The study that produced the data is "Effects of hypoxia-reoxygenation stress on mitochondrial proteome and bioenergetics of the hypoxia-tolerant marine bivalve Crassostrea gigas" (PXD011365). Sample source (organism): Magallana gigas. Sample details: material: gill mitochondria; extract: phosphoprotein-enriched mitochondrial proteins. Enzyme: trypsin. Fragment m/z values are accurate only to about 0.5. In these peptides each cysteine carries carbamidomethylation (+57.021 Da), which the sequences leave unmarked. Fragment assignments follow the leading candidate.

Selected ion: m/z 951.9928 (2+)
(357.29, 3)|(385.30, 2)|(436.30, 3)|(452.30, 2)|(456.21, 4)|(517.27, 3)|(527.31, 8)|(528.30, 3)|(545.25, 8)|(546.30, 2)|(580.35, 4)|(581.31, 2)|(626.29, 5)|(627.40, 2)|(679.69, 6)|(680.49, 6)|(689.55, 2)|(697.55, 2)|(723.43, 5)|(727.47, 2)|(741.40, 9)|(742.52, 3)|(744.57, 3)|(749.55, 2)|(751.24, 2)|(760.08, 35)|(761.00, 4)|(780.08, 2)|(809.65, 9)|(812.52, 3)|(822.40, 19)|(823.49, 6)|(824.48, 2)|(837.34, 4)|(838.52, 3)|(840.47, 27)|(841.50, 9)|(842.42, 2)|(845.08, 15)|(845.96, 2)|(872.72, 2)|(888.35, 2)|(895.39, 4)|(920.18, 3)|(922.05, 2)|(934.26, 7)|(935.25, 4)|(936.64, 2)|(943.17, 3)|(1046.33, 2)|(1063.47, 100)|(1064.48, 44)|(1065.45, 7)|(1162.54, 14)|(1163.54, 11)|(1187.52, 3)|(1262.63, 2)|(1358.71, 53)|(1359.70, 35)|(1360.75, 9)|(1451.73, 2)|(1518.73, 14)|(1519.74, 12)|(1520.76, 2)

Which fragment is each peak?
{"1063.47": "y9+", "1358.71": "y12+", "1064.48": "y9+ isotope", "760.08": "y13++", "1359.70": "y12+ isotope", "840.47": "b8+", "822.40": "b8-H2O+", "845.08": "y15++", "1518.73": "y13+", "1162.54": "y10+", "1519.74": "y13+ isotope", "1163.54": "y10+ isotope", "741.40": "b7+", "841.50": "b8+ isotope", "809.65": "y14++", "545.25": "b5+", "527.31": "b5-H2O+", "823.49": "b8-H2O+ isotope", "723.43": "b7-H2O+", "580.35": "y4+", "895.39": "y7+", "943.17": "p-H2O++", "812.52": "a8+", "357.29": "a4+", "528.30": "b5-H2O+ isotope", "742.52": "b7+ isotope", "517.27": "a5+", "452.30": "y3+", "385.30": "b4+", "546.30": "b5+ isotope", "1451.73": "b14+"}

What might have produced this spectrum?
TIAVCPVVPASEVQYNR
Probability: 99%